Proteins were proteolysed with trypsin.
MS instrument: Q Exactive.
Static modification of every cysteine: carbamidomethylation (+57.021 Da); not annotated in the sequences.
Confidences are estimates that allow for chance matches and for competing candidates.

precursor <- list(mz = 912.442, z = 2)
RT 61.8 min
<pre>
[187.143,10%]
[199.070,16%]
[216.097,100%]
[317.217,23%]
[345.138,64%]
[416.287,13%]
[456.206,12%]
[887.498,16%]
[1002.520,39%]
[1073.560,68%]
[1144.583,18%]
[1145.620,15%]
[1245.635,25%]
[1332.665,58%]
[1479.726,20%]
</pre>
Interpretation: SQEFSTAADNQTQVGIK
Certainty: 99%
Could also be: -
Formula: C76H122N22O30
Calculated monoisotopic mass: 1822.8697 Da
Share of listed intensity explained: 92%
Bond coverage: 10 of 16
Observed mass: 1822.869 Da
Order taken from the database: S1-Q2, N10-Q13, G15-K17
Peak annotations:
<pre>
[187.143,10%] = ?
[199.070,16%] = b2-NH3
[216.097,100%] = b2
[317.217,23%] = y3
[345.138,64%] = b3
[416.287,13%] = y4
[456.206,12%] = ?
[887.498,16%] = y8
[1002.520,39%] = y9
[1073.560,68%] = y10
[1144.583,18%] = y11
[1145.620,15%] = ?
[1245.635,25%] = y12
[1332.665,58%] = y13
[1479.726,20%] = y14
</pre>